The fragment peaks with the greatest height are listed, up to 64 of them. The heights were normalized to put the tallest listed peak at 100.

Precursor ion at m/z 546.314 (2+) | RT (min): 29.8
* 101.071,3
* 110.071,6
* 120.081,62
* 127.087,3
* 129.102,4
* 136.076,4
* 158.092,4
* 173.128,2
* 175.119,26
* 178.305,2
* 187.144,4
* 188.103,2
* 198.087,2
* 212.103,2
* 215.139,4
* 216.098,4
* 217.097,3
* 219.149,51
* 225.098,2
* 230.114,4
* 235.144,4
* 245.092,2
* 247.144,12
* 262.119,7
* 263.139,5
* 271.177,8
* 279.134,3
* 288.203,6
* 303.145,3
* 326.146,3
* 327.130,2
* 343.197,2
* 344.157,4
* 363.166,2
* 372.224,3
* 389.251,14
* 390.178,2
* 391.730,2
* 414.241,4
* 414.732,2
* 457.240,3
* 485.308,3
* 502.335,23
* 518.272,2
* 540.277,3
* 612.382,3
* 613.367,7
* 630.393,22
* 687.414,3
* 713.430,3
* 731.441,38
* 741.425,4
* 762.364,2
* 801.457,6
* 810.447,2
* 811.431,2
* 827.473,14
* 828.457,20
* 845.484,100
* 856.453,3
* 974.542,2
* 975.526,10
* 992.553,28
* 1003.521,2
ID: VFNTQLTIR, 99%
Modified residues: none
Formula: C49H82N14O14
Fragment ions: 845.484 -> y7; 120.081 -> imm. F; 219.149 -> a2; 731.441 -> y6; 992.553 -> y8; 175.119 -> y1; 502.335 -> y4; 630.393 -> y5; 828.457 -> y7-NH3; 389.251 -> y3; 827.473 -> y7-H2O; 247.144 -> b2; 975.526 -> y8-NH3; 271.177 -> y2-NH3; 262.119 -> int FN; 613.367 -> y5-NH3; 288.203 -> y2; 216.098 -> int NT; 215.139 -> int LT; 158.092 -> y1-NH3; 344.157 -> b3-NH3; 230.114 -> int TQ; 187.144 -> int LT-CO; 414.241 -> y7-H2O(2+); 372.224 -> y3-NH3; 713.430 -> y6-H2O; 457.240 -> int NTQL; 485.308 -> y4-NH3; 612.382 -> y5-H2O; 101.071 -> imm. Q; 343.197 -> int TQL; 974.542 -> y8-H2O; 414.732 -> y7-NH3(2+); 198.087 -> int NT-H2O; 188.103 -> int NT-CO; 363.166 -> int FNT; 212.103 -> int TQ-H2O

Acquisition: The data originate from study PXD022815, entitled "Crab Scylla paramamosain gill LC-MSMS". Sample source (organism): Scylla paramamosain. The digestion used trypsin. How were the spectra acquired? On Orbitrap Fusion Lumos, using HCD.